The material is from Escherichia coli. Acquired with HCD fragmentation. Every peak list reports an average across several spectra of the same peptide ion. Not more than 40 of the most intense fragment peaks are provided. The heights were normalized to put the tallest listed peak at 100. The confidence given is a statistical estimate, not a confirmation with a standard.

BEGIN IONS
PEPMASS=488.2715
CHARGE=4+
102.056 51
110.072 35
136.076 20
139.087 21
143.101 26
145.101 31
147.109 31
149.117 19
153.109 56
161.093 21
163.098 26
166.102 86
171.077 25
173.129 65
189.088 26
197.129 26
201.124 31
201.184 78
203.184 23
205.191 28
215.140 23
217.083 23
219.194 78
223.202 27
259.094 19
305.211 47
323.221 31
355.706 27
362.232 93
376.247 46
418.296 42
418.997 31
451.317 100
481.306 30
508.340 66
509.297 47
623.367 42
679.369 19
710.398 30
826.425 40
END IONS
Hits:
* (itraq8)-GFTSEITVTSN(deam)GK(itraq8), probability 99%
Modifications: an iTRAQ 8-plex tag on the N-terminus, deamidation on N11 and an iTRAQ 8-plex tag on K13
Molecular formula: C71[13C]14H140N20[15N]2O29
Explained intensity: 37%
Order not shown by the fragments: T3-E5, I6-T9
Assignments: {"102.06": "imm. E", "305.21": "tag ion", "355.71": "y4²⁺", "362.23": "b1", "451.32": "y1", "481.31": "a2", "508.34": "y2", "509.30": "b2", "623.37": "y3", "679.37": "b4-H2O", "710.40": "y4", "826.43": "b5"}